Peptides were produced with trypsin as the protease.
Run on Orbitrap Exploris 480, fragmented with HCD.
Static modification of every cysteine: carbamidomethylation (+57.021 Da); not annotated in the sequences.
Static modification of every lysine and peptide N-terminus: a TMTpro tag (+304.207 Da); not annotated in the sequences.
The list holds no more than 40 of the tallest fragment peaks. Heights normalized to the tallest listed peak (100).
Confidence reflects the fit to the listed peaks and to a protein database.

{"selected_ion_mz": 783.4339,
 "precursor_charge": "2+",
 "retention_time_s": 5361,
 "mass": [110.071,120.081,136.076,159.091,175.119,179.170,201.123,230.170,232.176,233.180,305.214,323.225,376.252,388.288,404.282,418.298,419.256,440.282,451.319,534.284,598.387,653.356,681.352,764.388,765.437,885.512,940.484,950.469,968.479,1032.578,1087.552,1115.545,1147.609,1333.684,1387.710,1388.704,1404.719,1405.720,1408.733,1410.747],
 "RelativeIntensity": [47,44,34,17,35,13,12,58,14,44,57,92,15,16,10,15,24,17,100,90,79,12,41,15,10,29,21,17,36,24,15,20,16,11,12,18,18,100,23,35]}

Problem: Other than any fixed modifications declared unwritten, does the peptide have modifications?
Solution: The answer is no.

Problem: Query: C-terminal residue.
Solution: Lysine (K).

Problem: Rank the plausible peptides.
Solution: NDFTWFK (confidence 0.98)

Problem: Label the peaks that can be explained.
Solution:
120.081  F immonium
159.091  W immonium
305.214  intact tag
419.256  b1
451.319  y1
534.284  b2
598.387  y2
653.356  a3
681.352  b3
764.388  b4-H2O
885.512  y4
940.484  a5
950.469  b5-H2O
968.479  b5
1032.578  y5
1087.552  a6
1115.545  b6
1147.609  y6

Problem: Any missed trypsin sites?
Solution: None were missed.